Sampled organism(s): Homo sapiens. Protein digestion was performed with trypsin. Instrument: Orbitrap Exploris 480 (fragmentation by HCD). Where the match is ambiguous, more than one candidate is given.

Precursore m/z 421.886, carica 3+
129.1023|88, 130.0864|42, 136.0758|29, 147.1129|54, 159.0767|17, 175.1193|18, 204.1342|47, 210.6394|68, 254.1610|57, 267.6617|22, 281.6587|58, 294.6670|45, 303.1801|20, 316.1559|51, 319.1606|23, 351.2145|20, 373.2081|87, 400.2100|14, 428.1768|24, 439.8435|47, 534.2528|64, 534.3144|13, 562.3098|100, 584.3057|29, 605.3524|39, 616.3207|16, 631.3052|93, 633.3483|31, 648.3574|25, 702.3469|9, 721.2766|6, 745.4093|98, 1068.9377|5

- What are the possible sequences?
  - PRPPNAPSQDGK - 99%

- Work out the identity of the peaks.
  147.1129 y1, 204.1342 y2, 319.1606 y3, 534.2528 y5, 631.3052 y6, 316.1559 y6++, 702.3469 y7, 254.1610 b2, 351.2145 b3, 562.3098 b5, 281.6587 b5++, 633.3483 b6, 129.1023 y1-H2O, 130.0864 y1-NH3, 616.3207 b6-NH3, 400.2100 b8-H2O++, 534.3144 a5, 605.3524 a6, 428.1768 int PSQD

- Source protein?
  Y-box-binding protein 3 (YBX3, P16989), residues 339 to 350.

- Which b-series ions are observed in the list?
  b2, b3, b5 and b6.

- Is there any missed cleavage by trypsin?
  No missed cleavages.

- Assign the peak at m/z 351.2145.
  That's b3 at m/z 351.2145, in other words the first 3 residues (PRP), charge 1+.